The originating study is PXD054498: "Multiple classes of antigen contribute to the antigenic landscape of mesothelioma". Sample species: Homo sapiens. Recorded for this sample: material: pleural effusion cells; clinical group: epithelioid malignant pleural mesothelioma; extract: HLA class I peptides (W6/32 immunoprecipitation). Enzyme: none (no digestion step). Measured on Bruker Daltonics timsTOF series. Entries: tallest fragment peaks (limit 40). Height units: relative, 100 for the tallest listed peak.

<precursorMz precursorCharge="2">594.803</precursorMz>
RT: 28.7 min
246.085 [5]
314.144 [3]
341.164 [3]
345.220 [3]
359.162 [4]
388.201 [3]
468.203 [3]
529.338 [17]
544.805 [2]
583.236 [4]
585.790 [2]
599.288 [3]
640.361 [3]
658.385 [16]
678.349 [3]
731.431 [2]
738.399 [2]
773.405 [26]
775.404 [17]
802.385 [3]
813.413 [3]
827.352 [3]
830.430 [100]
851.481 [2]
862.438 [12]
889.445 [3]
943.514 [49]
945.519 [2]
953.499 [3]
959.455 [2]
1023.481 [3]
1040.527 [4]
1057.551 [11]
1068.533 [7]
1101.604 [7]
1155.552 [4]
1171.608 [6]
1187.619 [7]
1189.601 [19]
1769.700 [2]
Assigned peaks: {"y3": 345.220, "y5": 529.338, "y6": 658.385, "y7": 773.405, "y8": 830.430, "y9": 943.514, "y10": 1057.551, "b2": 246.085, "b3": 359.162, "y6-18": 640.361, "y8-17": 813.413, "y10-17": 1040.527, "b3-18": 341.164, "b8-17": 827.352, "prec-18(2+)": 585.790}
Sequences that fit:
1. MNIGDEALIGR	99%
Chemical formula: C49H85N15O17S
Cleavages seen: 7 of 10
Precursor neutral mass: 1187.591 Da